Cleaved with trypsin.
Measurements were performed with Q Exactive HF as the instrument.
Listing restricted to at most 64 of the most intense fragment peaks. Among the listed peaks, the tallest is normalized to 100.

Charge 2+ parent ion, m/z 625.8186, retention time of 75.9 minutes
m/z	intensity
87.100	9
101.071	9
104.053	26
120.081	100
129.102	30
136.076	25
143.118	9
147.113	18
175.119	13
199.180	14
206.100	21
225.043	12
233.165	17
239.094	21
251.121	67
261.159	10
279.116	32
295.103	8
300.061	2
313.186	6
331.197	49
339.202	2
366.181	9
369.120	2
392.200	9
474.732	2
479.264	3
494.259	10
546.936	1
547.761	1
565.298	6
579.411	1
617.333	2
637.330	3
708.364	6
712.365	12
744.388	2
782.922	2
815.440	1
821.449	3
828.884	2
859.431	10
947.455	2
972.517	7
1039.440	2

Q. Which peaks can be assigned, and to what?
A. Imm-M (104.05) | Imm-F (120.08) | y1-H2O (129.10) | Imm-Y (136.08) | y1 (147.11) | int FL-CO (233.17) | a2 (251.12) | int FL (261.16) | b2 (279.12) | y3-H2O (313.19) | y3 (331.20) | int FFA (366.18) | b3 (392.20) | int LFFA (479.26) | y4 (494.26) | y5 (565.30) | y6 (712.37) | y7 (859.43) | y8 (972.52)

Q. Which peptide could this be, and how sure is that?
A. MFLFFAYPSK
Probability: 0.99

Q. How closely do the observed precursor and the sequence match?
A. Since the calculated m/z is 625.8176, the error works out to +1.7 ppm.

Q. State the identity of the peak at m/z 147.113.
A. The peak at m/z 147.113 is the ion y1, which here means the last residue (K), charge 1+.